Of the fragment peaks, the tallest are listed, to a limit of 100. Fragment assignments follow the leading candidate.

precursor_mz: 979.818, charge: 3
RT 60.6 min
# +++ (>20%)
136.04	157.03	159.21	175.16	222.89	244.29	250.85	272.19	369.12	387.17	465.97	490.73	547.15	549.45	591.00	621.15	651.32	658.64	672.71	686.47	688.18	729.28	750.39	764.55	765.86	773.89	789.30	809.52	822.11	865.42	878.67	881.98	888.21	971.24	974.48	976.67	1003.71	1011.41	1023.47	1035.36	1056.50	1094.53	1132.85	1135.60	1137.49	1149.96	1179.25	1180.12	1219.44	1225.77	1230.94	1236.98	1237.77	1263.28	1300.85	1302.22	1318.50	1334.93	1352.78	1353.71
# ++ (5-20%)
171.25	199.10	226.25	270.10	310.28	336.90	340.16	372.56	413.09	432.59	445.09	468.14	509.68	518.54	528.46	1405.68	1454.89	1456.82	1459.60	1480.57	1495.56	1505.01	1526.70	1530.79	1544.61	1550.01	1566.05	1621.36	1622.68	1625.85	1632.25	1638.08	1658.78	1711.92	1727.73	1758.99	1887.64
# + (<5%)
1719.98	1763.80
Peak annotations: {"175.16": "y1 +R", "387.17": "y6 2+", "888.21": "y7 +D", "591.00": "y9 2+ +YE", "1352.78": "y11 +GD", "1334.93": "y22 2+", "270.10": "b2 +LR", "1023.47": "b9", "822.11": "b14 2+", "1318.50": "b22 2+", "157.03": "y1-H2O", "1625.85": "b14-NH3", "136.04": "imm Y", "159.21": "imm W", "1353.71": "y11 M+1"}
Shortlist:
#1 LRPISMPVEYNWVGDYEDPNKMKR	high, 90%
Modifications: none | Formula: C131H201N35O38S2 | Intensity explained: 21% | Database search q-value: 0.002 | From protein: Connector enhancer of kinase suppressor of ras 2 (Cnksr2, Q80YA9) | Residues: 437-460 | Taxon: Mus musculus | Order taken from the database: L1-R2, P3-E9, Y10-V13, Y16-E17, P19-M22

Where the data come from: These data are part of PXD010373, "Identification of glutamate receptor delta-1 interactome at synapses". Organism(s): Mus musculus. Sample details: strain: Swiss; material: brain synaptic membrane fraction; time: postnatal day 15; extract: immunoprecipitation, on-bead tryptic digest. The digestion used trypsin. Setup: Orbitrap Fusion Lumos, HCD. Low-resolution MS/MS; allow 0.5 m/z on fragment masses.